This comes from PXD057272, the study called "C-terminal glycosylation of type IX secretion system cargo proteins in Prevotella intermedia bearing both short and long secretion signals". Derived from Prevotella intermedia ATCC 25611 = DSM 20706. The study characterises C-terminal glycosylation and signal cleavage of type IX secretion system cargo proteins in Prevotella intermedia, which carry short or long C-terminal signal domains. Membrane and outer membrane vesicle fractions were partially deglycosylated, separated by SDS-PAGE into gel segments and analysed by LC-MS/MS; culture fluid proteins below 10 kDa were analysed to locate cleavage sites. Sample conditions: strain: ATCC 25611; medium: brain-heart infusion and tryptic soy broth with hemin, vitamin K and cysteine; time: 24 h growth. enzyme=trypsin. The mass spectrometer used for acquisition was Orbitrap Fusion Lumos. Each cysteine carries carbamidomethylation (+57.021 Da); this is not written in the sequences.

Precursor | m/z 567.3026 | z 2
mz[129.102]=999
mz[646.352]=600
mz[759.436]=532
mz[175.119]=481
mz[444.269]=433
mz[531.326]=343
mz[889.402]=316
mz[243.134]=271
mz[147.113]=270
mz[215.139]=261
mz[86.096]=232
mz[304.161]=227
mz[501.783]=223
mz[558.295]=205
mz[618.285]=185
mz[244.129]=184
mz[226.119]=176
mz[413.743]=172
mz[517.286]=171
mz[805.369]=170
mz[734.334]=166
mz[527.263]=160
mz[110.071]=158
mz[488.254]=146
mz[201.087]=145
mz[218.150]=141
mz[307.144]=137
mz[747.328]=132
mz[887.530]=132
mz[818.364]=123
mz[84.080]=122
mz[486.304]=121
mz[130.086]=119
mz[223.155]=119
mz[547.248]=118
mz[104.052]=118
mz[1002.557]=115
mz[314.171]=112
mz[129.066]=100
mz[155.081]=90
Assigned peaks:
m/z 84.080: immonium K-NH3
m/z 86.096: immonium L/I
m/z 104.052: immonium M
m/z 175.119: y1
m/z 444.269: y7^2+
m/z 488.254: b4
m/z 501.783: y8^2+
m/z 531.326: y4
m/z 558.295: prec-H2O^2+
m/z 646.352: y5
m/z 759.436: y6
m/z 887.530: y7
m/z 1002.557: y8
ID: MDKIDKLDR
Posterior probability: 99%
Monoisotopic mass: 1132.5910 Da; Intensity explained: 41%; Bonds covered: 6 of 8; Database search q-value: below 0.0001; Measured neutral mass: 1132.591 Da